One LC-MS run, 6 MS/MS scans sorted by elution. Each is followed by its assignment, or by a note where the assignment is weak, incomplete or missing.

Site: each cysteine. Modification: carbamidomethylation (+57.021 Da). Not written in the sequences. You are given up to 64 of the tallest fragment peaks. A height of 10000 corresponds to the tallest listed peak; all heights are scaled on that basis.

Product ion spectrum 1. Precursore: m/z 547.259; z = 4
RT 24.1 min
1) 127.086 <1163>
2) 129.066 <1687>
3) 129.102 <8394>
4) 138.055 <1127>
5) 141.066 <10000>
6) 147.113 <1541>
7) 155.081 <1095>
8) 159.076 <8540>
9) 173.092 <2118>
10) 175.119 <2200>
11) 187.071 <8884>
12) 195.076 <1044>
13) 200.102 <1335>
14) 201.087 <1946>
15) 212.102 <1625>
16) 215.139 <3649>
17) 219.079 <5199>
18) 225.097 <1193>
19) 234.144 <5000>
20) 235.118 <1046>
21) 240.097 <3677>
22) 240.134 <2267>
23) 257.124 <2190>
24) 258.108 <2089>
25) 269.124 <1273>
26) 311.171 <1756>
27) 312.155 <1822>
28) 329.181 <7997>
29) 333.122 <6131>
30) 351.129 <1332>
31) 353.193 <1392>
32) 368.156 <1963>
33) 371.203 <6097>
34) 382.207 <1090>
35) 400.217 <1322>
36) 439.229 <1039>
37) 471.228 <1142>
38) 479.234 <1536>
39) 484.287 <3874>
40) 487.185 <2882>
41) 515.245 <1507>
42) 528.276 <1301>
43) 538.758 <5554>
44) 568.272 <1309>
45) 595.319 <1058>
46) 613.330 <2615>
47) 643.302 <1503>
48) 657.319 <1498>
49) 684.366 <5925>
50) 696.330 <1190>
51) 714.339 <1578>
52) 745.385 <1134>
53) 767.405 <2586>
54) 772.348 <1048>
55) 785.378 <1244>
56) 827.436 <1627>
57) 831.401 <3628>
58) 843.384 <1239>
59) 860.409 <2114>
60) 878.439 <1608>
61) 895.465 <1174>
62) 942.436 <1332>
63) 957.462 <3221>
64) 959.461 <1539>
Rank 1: ADAEKAQEQQQQM(+15.99)AELHSK
Match probability: 99%
Lower-ranked matches: nothing close
Fragment annotation:
129.10  y1-H2O
147.11  y1
159.08  a2
187.07  b2
234.14  y2
240.10  b3-H2O
258.11  b3
311.17  int. AEK-H2O
329.18  int. AEK
353.19  y3-H2O
371.20  y3
400.22  int. AEKA
471.23  y8-H2O++
484.29  y4
515.25  b5
568.27  b6-H2O
595.32  y5-H2O
613.33  y5
684.37  y6
696.33  b7-H2O
714.34  b7
767.41  y7-CH4SO
831.40  y7
843.38  b8
895.47  y8-CH4SO
942.44  y8-NH3
959.46  y8

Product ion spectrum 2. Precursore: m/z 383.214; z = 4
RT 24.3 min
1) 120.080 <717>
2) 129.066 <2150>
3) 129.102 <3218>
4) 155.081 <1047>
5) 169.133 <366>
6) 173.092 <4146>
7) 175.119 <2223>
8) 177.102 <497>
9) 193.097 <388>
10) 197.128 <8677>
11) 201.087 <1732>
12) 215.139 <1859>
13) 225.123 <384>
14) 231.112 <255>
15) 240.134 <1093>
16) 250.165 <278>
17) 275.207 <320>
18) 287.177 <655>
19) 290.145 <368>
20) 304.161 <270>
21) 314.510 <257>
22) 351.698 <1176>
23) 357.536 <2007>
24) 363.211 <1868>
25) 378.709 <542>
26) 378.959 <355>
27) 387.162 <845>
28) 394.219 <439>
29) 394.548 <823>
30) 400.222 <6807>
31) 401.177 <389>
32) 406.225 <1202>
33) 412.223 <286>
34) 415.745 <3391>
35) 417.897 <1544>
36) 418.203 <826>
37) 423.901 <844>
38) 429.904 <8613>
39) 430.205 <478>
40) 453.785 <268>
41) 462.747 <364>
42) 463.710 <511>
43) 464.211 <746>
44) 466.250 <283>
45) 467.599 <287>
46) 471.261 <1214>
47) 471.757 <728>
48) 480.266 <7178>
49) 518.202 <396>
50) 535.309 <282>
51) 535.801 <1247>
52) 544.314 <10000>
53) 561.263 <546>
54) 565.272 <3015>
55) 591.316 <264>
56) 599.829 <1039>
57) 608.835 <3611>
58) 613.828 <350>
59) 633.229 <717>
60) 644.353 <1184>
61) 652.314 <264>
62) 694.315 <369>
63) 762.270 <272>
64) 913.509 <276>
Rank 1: EIAEKEKERIER
Match probability: 99%
Lower-ranked matches: nothing close
Fragment annotation:
173.09  int. AE-CO
175.12  y1
201.09  int. AE
215.14  a2
225.12  b2-H2O
287.18  y4++
304.16  y2
351.70  y5++
363.21  y8+++
378.71  prec-H2O++++
378.96  prec-NH3++++
400.22  y3-NH3
406.23  y9+++
415.75  y6++
429.90  y10+++
467.60  y11+++
471.26  y7-H2O++
471.76  y7-NH3++
480.27  y7++
535.31  y8-H2O++
535.80  y8-NH3++
544.31  y8++
599.83  y9-H2O++
608.84  y9++
644.35  y10++

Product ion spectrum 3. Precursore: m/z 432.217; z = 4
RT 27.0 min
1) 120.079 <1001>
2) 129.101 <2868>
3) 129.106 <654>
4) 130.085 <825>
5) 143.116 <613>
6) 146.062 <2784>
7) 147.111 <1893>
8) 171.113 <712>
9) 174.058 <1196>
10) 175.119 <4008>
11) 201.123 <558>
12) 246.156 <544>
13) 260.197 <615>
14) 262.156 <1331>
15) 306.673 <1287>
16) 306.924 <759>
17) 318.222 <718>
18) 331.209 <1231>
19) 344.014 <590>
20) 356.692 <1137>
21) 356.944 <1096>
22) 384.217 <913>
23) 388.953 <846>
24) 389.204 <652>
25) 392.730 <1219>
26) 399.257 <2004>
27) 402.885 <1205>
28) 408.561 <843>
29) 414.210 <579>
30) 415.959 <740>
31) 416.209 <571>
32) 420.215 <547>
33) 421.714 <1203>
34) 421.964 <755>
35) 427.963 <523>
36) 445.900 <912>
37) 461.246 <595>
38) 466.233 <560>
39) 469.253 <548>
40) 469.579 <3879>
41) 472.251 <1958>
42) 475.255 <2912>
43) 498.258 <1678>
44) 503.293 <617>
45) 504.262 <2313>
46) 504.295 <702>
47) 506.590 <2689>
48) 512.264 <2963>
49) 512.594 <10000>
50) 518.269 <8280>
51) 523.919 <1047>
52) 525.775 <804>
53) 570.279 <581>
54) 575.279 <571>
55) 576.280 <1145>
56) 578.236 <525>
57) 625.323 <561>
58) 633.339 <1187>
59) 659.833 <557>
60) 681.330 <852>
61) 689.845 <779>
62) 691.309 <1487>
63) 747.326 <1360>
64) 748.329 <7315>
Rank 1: (+42.01)-MEAERGPERRPAER
Match probability: 90%
Lower-ranked matches: nothing close
Fragment annotation:
146.06  a1
174.06  b1
175.12  y1
262.16  y6+++
356.69  y12++++
356.94  y12++++ isotope
384.22  y6-NH3++
388.95  y13++++
389.20  y13++++ isotope
392.73  y6++
408.56  y10+++
414.21  int. AERG
427.96  prec-NH3++++
472.25  y4
475.26  y12+++
518.27  y13+++
525.78  y9-NH3++

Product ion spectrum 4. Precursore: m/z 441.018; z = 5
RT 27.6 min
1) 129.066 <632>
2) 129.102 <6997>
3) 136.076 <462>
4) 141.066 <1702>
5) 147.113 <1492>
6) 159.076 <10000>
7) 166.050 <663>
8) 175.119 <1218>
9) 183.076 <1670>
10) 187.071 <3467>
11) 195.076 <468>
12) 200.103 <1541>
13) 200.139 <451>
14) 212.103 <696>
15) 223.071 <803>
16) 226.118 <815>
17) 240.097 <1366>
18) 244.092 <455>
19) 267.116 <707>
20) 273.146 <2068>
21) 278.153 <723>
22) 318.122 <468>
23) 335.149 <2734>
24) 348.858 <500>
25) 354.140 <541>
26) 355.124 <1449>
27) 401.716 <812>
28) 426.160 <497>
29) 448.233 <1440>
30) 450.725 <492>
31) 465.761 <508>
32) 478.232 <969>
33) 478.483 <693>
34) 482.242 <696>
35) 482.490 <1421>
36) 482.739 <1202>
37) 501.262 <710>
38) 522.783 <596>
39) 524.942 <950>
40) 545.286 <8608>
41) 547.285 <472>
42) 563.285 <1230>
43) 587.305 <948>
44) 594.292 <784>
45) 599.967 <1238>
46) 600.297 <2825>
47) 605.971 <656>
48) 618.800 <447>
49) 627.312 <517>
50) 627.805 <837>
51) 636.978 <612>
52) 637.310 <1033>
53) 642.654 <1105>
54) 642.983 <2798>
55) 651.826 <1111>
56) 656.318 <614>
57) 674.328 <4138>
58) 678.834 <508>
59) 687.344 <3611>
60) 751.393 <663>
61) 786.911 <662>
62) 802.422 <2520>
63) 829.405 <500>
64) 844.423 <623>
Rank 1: DAAQQDAKAEENKKEPLCR
Match probability: 99%
Lower-ranked matches: nothing close
Fragment annotation:
159.08  a2
175.12  y1
187.07  b2
200.10  int. AQ
200.14  int. AK
240.10  b3-H2O
244.09  int. QD
273.15  y4++
318.12  y2-NH3
335.15  y2
348.86  y8+++
401.72  y6++
448.23  y3
465.76  y7++
501.26  y12+++
522.78  y8++
524.94  y13+++
545.29  y4
563.29  y14+++
587.31  y9++
605.97  y15+++
651.83  y10++
656.32  y5-H2O
674.33  y5
678.83  y11-NH3++
687.34  y11++
751.39  y12++
786.91  y13++
802.42  y6
844.42  y14++

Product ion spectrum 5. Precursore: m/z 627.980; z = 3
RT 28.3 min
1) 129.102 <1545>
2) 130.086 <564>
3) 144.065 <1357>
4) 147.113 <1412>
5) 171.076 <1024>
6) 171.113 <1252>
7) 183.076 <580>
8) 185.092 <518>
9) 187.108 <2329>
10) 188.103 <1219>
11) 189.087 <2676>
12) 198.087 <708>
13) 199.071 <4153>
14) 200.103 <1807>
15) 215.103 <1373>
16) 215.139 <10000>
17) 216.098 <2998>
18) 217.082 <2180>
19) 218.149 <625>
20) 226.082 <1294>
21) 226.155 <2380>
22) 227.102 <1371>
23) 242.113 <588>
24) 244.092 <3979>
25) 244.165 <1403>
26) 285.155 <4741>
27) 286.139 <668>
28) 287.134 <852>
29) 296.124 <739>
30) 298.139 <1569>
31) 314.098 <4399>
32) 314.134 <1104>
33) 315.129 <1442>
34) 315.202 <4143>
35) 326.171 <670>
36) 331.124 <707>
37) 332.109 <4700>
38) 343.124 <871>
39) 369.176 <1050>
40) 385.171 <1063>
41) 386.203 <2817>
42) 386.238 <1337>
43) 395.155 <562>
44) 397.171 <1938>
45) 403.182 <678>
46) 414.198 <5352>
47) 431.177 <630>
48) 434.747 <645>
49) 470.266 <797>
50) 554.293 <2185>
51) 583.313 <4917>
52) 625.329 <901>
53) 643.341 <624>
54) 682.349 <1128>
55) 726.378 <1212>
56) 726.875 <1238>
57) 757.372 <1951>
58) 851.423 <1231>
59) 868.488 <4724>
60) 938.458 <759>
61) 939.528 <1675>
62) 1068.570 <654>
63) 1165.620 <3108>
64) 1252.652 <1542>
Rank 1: N(+0.98)TDVAQSPEAPKQEAPAK
Match probability: 99%
Lower-ranked matches: nothing close
Fragment annotation:
129.10  y1-H2O
130.09  y1-NH3
147.11  y1
171.11  int. VA
185.09  int. SP
187.11  int. DV-CO
188.10  int. QS-CO
189.09  a2
198.09  int. QS-H2O
199.07  b2-H2O
200.10  int. AQ
215.10  int. DV
216.10  int. QS
217.08  b2
218.15  y2
226.16  int. PK
227.10  int. PE
286.14  int. DVA
287.13  int. AQS
296.12  int. SPE-H2O
298.14  int. PEA
314.10  b3-H2O
314.13  int. SPE
315.20  y3
332.11  b3
369.18  int. EAPA
385.17  int. SPEA
386.20  int. KQE
386.24  y4
403.18  a4
414.20  int. DVAQ
431.18  b4
434.75  y8++
470.27  y9++
554.29  int. PKQEA
583.31  y11++
625.33  y6-H2O
643.34  y6
682.35  y13-NH3++
726.38  y14++
726.88  y14++ isotope
868.49  y8
939.53  y9
1068.57  y10
1165.62  y11
1252.65  y12

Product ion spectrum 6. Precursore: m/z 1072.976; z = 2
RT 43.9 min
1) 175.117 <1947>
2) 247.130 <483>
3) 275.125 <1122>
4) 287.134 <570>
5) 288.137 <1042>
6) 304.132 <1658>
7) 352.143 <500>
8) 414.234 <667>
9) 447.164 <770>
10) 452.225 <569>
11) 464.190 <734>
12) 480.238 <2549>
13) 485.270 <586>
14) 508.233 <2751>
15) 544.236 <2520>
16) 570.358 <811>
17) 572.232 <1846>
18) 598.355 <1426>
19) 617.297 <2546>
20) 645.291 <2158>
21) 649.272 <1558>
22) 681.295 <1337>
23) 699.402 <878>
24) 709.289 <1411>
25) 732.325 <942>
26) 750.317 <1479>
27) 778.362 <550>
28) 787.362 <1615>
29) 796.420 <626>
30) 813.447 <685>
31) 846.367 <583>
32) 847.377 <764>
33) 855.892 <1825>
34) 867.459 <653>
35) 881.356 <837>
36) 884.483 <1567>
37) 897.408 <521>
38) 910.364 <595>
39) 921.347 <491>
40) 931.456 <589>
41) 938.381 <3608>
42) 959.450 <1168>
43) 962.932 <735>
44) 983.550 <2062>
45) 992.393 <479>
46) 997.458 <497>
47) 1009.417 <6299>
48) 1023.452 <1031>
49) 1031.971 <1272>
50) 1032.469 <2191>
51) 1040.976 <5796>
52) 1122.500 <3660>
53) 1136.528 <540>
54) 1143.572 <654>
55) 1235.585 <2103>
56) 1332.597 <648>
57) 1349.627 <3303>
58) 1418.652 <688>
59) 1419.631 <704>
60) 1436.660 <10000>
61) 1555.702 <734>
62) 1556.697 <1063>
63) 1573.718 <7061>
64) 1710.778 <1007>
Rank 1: GVM(+15.99)MHHSNLIAGMTGQCER
Match probability: 65%
Lower-ranked matches: GVMM(+15.99)HHSNLIAGMTGQCER - 30%
The doubt is over which residue is modified.
Fragment annotation, taking the likeliest candidate:
175.12  y1
247.13  int. HH-CO
275.13  int. HH
287.13  y2-NH3
304.13  b3
447.16  y3-NH3
452.23  int. HSNL
464.19  y3
508.23  b5-CH4SO
544.24  a5
572.23  b5
645.29  b6-CH4SO
649.27  y5
681.30  a6
709.29  b6
732.33  b7-CH4SO
750.32  y6
778.36  y14-H2O++
787.36  y14++
846.37  b8-CH4SO
847.38  y15-NH3++
855.89  y15++
881.36  y7
910.36  b8
921.35  y8-NH3
938.38  y8
959.45  b9-CH4SO
992.39  y9-NH3
1009.42  y9
1023.45  b9
1040.98  prec-CH4SO++
1122.50  y10
1136.53  b10
1143.57  b11-CH4SO
1235.59  y11
1332.60  y12-NH3
1349.63  y12
1418.65  y13-H2O
1419.63  y13-NH3
1436.66  y13
1555.70  y14-H2O
1556.70  y14-NH3
1573.72  y14
1710.78  y15

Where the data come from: The sample was obtained from Homo sapiens. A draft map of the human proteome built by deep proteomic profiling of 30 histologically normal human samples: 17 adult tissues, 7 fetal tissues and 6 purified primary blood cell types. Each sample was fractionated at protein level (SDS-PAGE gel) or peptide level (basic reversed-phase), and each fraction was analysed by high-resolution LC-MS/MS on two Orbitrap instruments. Sample conditions: clinical group: histologically normal; time: fetal; material: liver; extract: basic reversed-phase peptide fractionation; method: basic reversed-phase fractionation, LTQ Orbitrap Elite; fraction: 18. Cleaved with trypsin. Frag. method: HCD.